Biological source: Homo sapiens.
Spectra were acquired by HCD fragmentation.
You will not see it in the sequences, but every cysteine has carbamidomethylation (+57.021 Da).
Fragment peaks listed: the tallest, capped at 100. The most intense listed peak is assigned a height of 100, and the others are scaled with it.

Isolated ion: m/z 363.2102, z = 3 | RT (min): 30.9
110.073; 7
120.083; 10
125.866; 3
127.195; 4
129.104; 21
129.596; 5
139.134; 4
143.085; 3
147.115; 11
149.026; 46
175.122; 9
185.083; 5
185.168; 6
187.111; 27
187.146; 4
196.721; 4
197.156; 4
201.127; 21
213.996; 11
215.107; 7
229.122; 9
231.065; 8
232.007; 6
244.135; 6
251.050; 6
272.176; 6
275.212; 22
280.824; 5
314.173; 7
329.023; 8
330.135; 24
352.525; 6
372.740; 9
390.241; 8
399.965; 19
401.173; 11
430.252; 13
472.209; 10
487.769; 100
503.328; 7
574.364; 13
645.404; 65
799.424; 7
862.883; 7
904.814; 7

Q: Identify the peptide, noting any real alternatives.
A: {"IDERAIN[Deamidated]KK": "secure, 99%"}

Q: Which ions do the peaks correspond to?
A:
  129.104 y1-H2O
  129.596 y2-NH3²⁺
  147.115 y1
  187.111 y3-NH3²⁺
  201.127 a2
  229.122 b2
  275.212 y2
  390.241 y3
  487.769 y8²⁺
  503.328 y4
  574.364 y5

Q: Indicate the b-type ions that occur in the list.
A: b2.

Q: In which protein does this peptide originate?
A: Plastin-1 (PLS1, Q14651), residues 177 to 185 (other genes whose proteins hold it: 1).

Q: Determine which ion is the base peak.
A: m/z 487.769 is identified as y8²⁺, representing the last 8 residues (DERAINKK), charge 2+.